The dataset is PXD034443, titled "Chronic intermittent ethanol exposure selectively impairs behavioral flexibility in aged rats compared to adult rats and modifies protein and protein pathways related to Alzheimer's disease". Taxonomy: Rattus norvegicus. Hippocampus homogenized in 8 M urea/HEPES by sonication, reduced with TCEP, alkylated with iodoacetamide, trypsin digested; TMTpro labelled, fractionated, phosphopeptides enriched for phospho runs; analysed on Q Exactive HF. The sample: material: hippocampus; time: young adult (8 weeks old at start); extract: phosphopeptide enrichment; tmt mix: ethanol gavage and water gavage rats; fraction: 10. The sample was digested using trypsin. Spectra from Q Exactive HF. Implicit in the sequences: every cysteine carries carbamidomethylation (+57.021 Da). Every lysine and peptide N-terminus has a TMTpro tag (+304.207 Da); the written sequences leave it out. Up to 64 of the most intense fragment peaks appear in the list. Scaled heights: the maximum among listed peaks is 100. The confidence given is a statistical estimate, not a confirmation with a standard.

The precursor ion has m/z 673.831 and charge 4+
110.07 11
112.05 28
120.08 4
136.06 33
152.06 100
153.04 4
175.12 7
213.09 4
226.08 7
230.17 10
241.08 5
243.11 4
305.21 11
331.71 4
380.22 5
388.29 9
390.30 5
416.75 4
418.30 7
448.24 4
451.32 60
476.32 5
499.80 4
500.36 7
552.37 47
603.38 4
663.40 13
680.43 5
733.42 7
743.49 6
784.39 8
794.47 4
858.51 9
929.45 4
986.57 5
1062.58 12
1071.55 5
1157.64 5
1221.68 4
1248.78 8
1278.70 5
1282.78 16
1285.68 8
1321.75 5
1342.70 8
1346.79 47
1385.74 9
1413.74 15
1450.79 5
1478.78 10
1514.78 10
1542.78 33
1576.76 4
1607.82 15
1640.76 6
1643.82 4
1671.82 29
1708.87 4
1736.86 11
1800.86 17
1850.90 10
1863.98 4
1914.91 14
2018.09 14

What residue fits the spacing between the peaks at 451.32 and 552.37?
The match is threonine (T): gap 101.05, residue mass 101.05.

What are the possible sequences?
IM[Oxidation]GFHRPGS[Phospho]GAEEENQTK [99%]

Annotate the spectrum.
imm. H 110.07 | imm. F 120.08 | whole tag 305.21 | y3-H2O(2+) 331.71 | a1 390.30 | b1 418.30 | y1 451.32 | y2 552.37 | y3-NH3 663.40 | y3 680.43 | y4 794.47 | b6 1062.58 | b9-H3PO4 1285.68 | b10-H3PO4 1342.70 | b11-H3PO4 1413.74 | b12-H3PO4 1542.78 | b12-CH4SO 1576.76 | b12 1640.76 | b13-H3PO4 1671.82 | b14-H3PO4 1800.86 | b15-H3PO4 1914.91